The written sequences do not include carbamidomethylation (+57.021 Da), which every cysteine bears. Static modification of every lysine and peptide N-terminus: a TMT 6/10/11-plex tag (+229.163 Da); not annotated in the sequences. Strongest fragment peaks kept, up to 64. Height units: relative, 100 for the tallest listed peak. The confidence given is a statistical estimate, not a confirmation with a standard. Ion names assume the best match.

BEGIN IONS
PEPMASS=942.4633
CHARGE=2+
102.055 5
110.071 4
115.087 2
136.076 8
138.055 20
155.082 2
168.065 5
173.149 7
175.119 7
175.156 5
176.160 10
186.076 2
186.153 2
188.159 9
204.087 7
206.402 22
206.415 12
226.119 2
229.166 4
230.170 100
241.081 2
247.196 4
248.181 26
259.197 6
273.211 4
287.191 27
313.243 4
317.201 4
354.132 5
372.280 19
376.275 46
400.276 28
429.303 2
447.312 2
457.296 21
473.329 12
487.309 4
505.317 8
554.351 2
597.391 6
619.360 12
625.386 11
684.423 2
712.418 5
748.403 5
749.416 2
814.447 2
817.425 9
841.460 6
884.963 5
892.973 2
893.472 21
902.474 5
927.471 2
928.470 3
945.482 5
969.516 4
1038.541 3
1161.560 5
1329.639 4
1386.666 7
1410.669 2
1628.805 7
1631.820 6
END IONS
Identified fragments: 376.275 y_1 | 505.317 y_2 | 619.360 y_3 | 748.403 y_4 | 287.191 b_1 | 400.276 b_2 | 457.296 b_3 | 554.351 b_4 | 625.386 b_5 | 712.418 b_6 | 841.460 b_7 | 969.516 b_8 | 487.309 y_2-H2O | 817.425 y_5-H3PO4 | 945.482 y_6-H3PO4 | 1161.560 y_8-H3PO4 | 1329.639 y_10-H3PO4 | 1386.666 y_11-H3PO4 | 1038.541 b_9-H3PO4 | 1410.669 b_12-H3PO4 | 259.197 a_1 | 372.280 a_2 | 429.303 a_3 | 597.391 a_5 | 684.423 a_6 | 893.472 prec-H3PO4(2+) | 155.082 internal GP | 226.119 internal GPA | 102.055 imm. E | 230.170 cleaved tag | 749.416 y_4+i
ID: GLGPASEQS(ph)ENEK
How sure: 0.99
Precursor mass error: +2.2 ppm; Matched intensity: 64%; Precursor neutral mass: 1882.912 Da; Residues whose order the peaks leave open: none

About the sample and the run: Sample origin: Homo sapiens. Sample conditions: strain: MCF-7; material: cells; mixed conditions: estrogen; estrogen plus rapamycin. Instrument | Q Exactive.